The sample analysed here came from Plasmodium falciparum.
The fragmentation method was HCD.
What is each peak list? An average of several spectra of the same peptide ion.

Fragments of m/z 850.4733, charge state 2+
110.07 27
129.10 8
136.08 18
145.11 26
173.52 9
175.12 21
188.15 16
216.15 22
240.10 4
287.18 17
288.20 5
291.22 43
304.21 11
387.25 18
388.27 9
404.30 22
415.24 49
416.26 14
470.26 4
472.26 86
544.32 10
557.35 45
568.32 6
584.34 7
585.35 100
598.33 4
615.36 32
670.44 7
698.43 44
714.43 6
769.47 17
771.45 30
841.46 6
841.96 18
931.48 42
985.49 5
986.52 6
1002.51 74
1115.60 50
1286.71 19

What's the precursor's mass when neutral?
M = (m/z − 1.00728) × 2 = 1698.932 Da.

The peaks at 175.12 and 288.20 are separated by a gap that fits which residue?
Gap 113.08: leucine or isoleucine (L/I), residue mass 113.08.

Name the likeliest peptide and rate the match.
[iTRAQ4plex]-AAQGLLAC[Carbamidomethyl]GVAQGALR (prob. 99%)

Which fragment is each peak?
tag ion: 145.11
y1: 175.12
a1: 188.15
b1: 216.15
b2: 287.18
y2: 288.20
a3: 387.25
b3: 415.24
y4: 416.26
b4: 472.26
y5: 544.32
a5: 557.35
b5-NH3: 568.32
b5: 585.35
y6-NH3: 598.33
y6: 615.36
a6: 670.44
b6: 698.43
y7: 714.43
b7: 769.47
y8: 771.45
prec-H2O++: 841.46
prec-NH3++: 841.96
y9: 931.48
y10-NH3: 985.49
b9: 986.52
y10: 1002.51
y11: 1115.60

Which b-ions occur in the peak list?
b1, b2, b3, b4, b5, b6, b7 and b9.

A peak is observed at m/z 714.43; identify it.
The peak at m/z 714.43 comes from y7, that is, the last 7 residues (VAQGALR), charge 1+.

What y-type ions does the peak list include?
y1, y2, y4, y5, y6, y7, y8, y9, y10 and y11.